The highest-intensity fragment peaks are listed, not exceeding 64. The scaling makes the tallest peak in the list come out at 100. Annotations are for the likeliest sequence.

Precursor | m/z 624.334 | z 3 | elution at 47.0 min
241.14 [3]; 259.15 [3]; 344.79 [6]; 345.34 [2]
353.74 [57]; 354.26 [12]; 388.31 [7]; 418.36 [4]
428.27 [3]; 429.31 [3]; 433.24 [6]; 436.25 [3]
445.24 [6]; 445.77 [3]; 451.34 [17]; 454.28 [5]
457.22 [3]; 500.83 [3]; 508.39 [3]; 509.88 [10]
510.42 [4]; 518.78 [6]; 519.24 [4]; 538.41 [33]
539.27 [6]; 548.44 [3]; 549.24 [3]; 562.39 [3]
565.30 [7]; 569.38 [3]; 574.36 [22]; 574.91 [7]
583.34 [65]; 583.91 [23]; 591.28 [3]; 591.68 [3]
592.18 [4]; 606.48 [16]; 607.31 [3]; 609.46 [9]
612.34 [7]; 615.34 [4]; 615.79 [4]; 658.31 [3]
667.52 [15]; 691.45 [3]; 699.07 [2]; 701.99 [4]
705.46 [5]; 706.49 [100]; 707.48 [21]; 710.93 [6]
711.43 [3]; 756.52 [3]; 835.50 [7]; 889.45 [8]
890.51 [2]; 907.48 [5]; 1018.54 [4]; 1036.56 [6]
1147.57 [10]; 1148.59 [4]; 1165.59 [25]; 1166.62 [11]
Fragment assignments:
ion	m/z
y1	451.34
y2	538.41
y3	609.46
y4	706.49
y4(2+)	353.74
y5	835.50
y5(2+)	418.36
y7(2+)	699.07
y8(2+)	756.52
b2	259.15
b5	907.48
b5(2+)	454.28
b6	1036.56
b6(2+)	518.78
b7	1165.59
b7(2+)	583.34
b9(2+)	667.52
b10(2+)	710.93
b2-H2O	241.14
b4-H2O	457.22
b5-H2O	889.45
b6-H2O	1018.54
b6-H2O(2+)	509.88
b7-H2O	1147.57
b7-H2O(2+)	574.36
y2 isotope	539.27
y4 isotope	707.48
b7 isotope	1166.62
Proposed peptide: EETDK[TMTpro]EEPASK[TMTpro] (confidence 99%)
Modifications: a TMTpro tag on K5 and a TMTpro tag on K11 | Monoisotopic mass: 1869.9817 Da | Share of listed intensity explained: 72% | Bond coverage: 9 of 10 | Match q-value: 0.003 | Protein: Lupus La protein (SSB, P05455) | Position in protein: 387-397 | Order not fixed by the main ion series: none

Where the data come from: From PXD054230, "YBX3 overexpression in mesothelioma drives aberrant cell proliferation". Sampled organism(s): Homo sapiens. Sample details: material: cultured cells; extract: OOPS interface (RNA-bound proteins); mixed conditions: mesothelioma patient-derived cell lines 7T, 8T, 13T and healthy primary control cells. Proteins were digested with trypsin. Note that the data were acquired on Orbitrap Fusion Lumos with CID fragmentation. Fragments were measured at unit resolution, so match them within 0.5 m/z.